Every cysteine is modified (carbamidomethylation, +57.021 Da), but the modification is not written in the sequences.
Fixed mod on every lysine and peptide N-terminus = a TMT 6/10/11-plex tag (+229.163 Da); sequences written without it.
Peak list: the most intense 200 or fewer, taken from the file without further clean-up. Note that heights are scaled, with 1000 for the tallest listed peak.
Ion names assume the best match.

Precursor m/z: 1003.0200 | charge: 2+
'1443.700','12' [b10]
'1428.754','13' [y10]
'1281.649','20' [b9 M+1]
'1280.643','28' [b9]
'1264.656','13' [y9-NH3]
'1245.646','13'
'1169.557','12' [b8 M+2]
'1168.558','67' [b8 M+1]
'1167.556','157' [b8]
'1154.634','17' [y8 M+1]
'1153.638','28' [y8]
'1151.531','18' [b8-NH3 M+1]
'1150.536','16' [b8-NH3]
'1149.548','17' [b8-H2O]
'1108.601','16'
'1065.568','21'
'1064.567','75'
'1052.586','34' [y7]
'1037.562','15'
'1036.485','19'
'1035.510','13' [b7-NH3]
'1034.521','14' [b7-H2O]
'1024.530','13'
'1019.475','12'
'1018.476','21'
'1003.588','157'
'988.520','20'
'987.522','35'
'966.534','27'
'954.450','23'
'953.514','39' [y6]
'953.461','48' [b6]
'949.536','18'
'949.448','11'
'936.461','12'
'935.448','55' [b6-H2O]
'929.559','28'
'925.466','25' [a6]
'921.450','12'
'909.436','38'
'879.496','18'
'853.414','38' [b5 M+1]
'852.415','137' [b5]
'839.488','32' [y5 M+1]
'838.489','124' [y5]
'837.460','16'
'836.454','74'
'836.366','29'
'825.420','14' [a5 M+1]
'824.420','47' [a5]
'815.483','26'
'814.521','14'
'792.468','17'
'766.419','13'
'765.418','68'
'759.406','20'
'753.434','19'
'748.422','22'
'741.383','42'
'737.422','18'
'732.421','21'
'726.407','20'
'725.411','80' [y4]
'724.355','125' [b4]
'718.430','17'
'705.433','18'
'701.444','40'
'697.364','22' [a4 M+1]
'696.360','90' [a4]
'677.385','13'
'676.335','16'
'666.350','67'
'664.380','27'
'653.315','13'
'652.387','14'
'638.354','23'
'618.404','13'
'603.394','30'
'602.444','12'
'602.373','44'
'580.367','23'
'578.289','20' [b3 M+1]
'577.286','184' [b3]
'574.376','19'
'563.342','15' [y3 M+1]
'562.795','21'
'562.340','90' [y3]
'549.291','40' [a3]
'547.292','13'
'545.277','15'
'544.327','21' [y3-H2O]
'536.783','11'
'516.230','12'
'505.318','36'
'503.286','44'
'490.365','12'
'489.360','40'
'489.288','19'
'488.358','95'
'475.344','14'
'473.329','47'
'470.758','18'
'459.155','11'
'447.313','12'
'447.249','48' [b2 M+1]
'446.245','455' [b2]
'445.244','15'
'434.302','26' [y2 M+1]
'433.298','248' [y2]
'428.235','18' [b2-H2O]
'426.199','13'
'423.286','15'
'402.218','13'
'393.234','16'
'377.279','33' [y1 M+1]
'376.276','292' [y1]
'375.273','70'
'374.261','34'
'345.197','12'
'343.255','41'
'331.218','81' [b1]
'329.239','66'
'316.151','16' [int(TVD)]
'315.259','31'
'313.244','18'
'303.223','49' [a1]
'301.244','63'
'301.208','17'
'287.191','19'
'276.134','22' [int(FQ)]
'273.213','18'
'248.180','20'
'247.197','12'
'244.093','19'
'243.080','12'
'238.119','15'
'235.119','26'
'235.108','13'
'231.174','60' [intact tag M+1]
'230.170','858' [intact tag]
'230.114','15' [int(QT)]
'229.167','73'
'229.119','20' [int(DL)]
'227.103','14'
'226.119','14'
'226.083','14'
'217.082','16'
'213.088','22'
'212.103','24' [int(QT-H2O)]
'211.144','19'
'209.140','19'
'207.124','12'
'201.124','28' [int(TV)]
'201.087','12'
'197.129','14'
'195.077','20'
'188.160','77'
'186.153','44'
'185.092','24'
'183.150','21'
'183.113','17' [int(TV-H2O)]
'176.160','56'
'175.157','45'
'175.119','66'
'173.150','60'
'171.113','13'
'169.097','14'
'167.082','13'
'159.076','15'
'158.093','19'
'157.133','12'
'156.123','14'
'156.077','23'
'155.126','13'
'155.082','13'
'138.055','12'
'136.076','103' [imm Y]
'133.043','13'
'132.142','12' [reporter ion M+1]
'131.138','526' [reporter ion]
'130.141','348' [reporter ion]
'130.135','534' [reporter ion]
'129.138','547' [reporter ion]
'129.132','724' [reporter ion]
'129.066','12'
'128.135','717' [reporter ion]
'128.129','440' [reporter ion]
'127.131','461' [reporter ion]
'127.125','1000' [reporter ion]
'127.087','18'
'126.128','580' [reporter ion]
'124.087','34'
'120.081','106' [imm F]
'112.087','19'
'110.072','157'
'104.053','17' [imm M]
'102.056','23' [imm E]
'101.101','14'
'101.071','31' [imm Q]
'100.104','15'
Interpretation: TDMFQTVDLYEGK
Estimated confidence: very likely, 90%
Modified residues: only the fixed ones | Calculated monoisotopic mass: 2004.0280 Da | Matched intensity: 75% | Cleavages seen: 12 of 12 | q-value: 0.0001 | From protein: Transgelin (Tagln, P37804) | Residues: 109-121
Likely also present: STEECLSYFGVSETTGLTPDQVK/3 at m/z 1002.84, with y2 (475.34) | b3 (547.29) | b4 (676.34) | y4 (718.43) | y5 (815.48) | b5 (836.37) | b6 (949.45) | b7 (1036.49)

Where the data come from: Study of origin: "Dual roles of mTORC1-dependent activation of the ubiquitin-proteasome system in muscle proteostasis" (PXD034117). The analysed material came from Mus musculus. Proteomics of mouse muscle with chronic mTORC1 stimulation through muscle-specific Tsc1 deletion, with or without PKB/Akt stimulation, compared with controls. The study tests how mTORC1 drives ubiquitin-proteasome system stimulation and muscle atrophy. Sample conditions: material: skeletal muscle. The protein sample was treated with trypsin for digestion. Note that the instrument was Q Exactive HF.